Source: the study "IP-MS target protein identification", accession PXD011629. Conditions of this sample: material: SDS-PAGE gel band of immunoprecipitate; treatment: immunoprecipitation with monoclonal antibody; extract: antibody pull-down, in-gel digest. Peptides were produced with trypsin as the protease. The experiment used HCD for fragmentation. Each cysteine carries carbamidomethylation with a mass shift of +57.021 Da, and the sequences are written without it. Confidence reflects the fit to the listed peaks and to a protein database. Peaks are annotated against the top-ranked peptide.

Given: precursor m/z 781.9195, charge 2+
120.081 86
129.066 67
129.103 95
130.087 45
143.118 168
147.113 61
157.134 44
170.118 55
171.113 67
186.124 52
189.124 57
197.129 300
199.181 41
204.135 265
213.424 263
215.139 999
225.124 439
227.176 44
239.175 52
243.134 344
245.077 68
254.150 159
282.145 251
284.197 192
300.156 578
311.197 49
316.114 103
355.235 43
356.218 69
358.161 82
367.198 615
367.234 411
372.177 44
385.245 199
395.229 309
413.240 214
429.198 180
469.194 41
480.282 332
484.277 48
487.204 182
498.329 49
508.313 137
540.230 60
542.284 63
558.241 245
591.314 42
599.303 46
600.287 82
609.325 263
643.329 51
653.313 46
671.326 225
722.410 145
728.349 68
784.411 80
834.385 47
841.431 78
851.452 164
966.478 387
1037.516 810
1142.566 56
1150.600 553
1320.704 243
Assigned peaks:
mz,ion
147.113,y1
204.135,y2
367.198,y3
480.282,y4
609.325,y5
722.410,y6
851.452,y7
966.478,y8
1037.516,y9
1150.600,y10
1320.704,y12
243.134,b2
300.156,b3
413.240,b4
841.431,b8
129.103,y1-H2O
130.087,y1-NH3
186.124,y2-H2O
591.314,y5-H2O
225.124,b2-H2O
282.145,b3-H2O
395.229,b4-H2O
508.313,b5-H2O
215.139,a2
385.245,a4
143.118,IG-CO internal
171.113,IG internal
199.181,LL-CO internal
227.176,LL internal
245.077,DE internal
284.197,IGL internal
316.114,ADE internal
355.235,GLLA internal
356.218,IEI internal
358.161,DEI internal
372.177,EIE internal
429.198,LADE internal
487.204,DEIE internal
First choice: EIGLLADEIEIYGK (prob. 0.99)
PTMs: none; Calculated monoisotopic mass: 1561.8239 Da; Matched intensity: 76%; Source protein: Monofunctional C1-tetrahydrofolate synthase, mitochondrial (MTHFD1L, Q6UB35); Taxon: Homo sapiens; Precursor neutral mass: 1561.824 Da